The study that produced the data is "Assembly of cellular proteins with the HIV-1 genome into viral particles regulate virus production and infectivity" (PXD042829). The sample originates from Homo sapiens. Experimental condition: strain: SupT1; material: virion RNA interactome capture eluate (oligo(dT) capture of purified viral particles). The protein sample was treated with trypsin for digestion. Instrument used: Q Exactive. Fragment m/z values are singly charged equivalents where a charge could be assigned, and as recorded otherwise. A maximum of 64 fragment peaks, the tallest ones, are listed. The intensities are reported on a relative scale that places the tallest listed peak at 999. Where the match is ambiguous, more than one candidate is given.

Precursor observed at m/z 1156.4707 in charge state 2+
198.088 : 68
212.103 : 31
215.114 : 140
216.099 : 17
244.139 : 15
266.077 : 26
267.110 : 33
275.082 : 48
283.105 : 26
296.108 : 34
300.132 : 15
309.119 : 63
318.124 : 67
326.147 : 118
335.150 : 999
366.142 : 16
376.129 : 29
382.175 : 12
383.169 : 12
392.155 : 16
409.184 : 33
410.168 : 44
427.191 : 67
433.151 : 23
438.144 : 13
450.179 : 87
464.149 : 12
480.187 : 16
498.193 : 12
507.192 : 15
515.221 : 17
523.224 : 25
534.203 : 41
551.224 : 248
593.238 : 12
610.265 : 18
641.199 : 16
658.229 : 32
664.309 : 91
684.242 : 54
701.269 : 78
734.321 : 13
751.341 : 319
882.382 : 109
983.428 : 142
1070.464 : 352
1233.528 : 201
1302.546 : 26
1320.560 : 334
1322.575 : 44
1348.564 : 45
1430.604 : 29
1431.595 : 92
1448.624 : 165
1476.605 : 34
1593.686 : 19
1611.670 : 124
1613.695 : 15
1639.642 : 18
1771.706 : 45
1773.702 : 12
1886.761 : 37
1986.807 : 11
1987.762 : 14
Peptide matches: {"[+26.0157]-NGQTNC[+57.0215]YQSYSTMSITDC[+57.0215]R": 0.85}
Modified residues: an acetaldehyde adduct on the N-terminus, carbamidomethylation on C6 and carbamidomethylation on C18; Error: -1.5 ppm; Cleavages seen: 16 of 18; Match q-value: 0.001; Protein: Ribonuclease pancreatic (RNASE1, P61823); Protein's organism: Bos taurus; Neutral mass: 2310.927 Da
Ion assignments: y(2)+ (335.150), y(9)+ (1070.464), y(11)+ (1320.560), y(6)+ (751.341), y(4)+ (551.224), y(10)+ (1233.528), y(12)+ (1448.624), y(8)+ (983.428), y(13)+ (1611.670), b(3)+ (326.147), y(7)+ (882.382), y(12)-NH3+ (1431.595), y(5)+ (664.309), y(3)+ (450.179), b(6)+ (701.269), b(2)+ (198.088), y(2)-NH3+ (318.124), b(4)+ (427.191), b(3)-NH3+ (309.119), b(6)-NH3+ (684.242), int(NC[+57.0215]) (275.082), y(14)+ (1771.706), b(4)-NH3+ (410.168), y(4)-NH3+ (534.203), b(4)-H2O+ (409.184), int(TNC[+57.0215]) (376.129), y(12)-H2O+ (1430.604), y(11)-H2O+ (1302.546), b(5)-H2O+ (523.224), y(3)-NH3+ (433.151), y(13)-H2O+ (1593.686), int(TN) (216.099), y(6)-NH3+ (734.321), int(NC[+57.0215]Y) (438.144), y(16)+ (1986.807)